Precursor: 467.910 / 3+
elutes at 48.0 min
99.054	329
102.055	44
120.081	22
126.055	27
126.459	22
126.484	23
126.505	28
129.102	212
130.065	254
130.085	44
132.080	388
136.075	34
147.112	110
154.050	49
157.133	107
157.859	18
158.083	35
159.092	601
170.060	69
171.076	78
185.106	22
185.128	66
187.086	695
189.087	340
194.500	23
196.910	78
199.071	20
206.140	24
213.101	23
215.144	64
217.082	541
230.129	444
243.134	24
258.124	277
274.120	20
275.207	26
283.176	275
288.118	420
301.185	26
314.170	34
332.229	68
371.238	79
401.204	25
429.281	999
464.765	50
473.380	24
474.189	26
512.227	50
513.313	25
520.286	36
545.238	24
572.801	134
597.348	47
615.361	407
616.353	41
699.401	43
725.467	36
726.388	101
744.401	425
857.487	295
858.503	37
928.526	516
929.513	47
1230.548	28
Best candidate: AWSEALEWPGKK (confident, 99%)
Formula: C66H96N16O18 | Monoisotopic mass: 1400.7089 Da | Species: Sordaria macrospora | Measured neutral mass: 1400.708 Da | Stretches of unproven order: A1-W2, S3-E4
Identified fragments:
immonium E	102.055
y1-H2O	129.102
y1-NH3	130.085
y1	147.112
internal AL-CO	157.133
immonium W	159.092
internal AL	185.128
internal SE-CO	189.087
internal SE-H2O	199.071
y4++	215.144
internal SE	217.082
a2	230.129
internal LE	243.134
b2	258.124
internal WS	274.120
y2	275.207
internal PGK	283.176
internal SEA	288.118
internal EAL	314.170
y3	332.229
internal SEAL	401.204
y4	429.281
y8++	464.765
y9-H2O++	520.286
b5	545.238
y10++	572.801
y5	615.361
y6-H2O	726.388
y6	744.401
y7	857.487
y8	928.526

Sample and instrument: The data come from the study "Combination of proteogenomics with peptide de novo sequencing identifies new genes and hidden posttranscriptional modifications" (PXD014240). Organism(s): Sordaria macrospora. Experimental condition: strain: R19027 (wild type); genotype: wild type; genome: PRJNA391581; material: mycelium; time: 7 days; medium: BMM liquid medium; method: trypsin digestion, pH 8. The protease here was trypsin.